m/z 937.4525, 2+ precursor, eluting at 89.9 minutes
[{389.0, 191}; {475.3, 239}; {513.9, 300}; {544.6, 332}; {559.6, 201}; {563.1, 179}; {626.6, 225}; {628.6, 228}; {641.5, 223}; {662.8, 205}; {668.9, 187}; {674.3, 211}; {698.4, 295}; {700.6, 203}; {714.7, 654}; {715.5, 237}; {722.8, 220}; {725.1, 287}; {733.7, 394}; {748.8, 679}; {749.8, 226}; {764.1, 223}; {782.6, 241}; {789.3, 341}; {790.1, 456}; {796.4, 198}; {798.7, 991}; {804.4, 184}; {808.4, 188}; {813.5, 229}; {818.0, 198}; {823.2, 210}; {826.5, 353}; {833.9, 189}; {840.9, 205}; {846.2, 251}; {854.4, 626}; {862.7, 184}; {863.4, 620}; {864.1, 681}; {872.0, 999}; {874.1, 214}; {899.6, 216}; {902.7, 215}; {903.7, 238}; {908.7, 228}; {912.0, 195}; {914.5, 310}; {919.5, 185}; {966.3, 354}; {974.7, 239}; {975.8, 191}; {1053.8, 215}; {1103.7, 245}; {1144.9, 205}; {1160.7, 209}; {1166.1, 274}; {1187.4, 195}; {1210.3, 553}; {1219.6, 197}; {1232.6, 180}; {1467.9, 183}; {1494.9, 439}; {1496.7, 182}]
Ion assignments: b(6) 714.7; b(6) 13C 715.5; b(13)^2+ 798.7; y(7) 899.6; b(9) 1103.7; y(9) 1160.7; b(10) 1232.6; b(12) 1494.9
Best candidate: NKDQEVNFQEYVTFL
Conf.: 99%
Also possible: -
PTMs: none; Chemical formula: C85H124N20O28; Calculated mass: 1872.8894 Da; Matched intensity: 17%; Cleavages seen: 6 of 14; Residues the ladder does not order: N1-V6, N7-F8, Y11-V12, F14-L15

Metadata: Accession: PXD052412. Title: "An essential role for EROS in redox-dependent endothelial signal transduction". Origin (species): Homo sapiens. Sample conditions: strain: HUVEC; material: cells. The proteins had been digested by trypsin. MS2 spectra: CID, acquired on LTQ Orbitrap Elite. Fragment tolerance: 0.5 m/z.